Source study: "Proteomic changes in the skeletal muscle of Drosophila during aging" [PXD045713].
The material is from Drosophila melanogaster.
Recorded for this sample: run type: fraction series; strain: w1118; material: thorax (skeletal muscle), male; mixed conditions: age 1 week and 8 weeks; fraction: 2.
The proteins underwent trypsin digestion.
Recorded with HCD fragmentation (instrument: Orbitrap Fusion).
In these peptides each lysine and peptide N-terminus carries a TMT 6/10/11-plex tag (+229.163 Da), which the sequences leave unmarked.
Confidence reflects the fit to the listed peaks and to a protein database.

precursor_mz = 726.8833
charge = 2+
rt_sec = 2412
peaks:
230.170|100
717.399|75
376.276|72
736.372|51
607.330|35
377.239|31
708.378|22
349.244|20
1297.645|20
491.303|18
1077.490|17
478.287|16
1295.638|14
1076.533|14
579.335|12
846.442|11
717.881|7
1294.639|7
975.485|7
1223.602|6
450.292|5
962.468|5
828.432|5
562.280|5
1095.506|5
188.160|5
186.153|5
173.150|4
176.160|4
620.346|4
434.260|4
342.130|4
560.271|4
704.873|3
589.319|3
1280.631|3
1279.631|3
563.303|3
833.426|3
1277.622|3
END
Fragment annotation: y1 = 376.276, y2 = 491.303, y3 = 620.346, y4 = 717.399, y5 = 846.442, y6 = 975.485, y7 = 1076.533, b1 = 377.239, b2 = 478.287, b3 = 607.330, b4 = 736.372, b5 = 833.426, b6 = 962.468, b7 = 1077.490, y5-H2O = 828.432, b3-H2O = 589.319, a1 = 349.244, a2 = 450.292, a3 = 579.335, a4 = 708.378, prec-H2O^2 = 717.881, internal-PED = 342.130, whole tag = 230.170
Candidates, best first:
  FTEEPEDK (very strong, 99%)
PTMs: only the fixed ones | Calculated mass: 1451.7550 Da | Observed mass: 1451.752 Da | Residues whose order the peaks leave open: none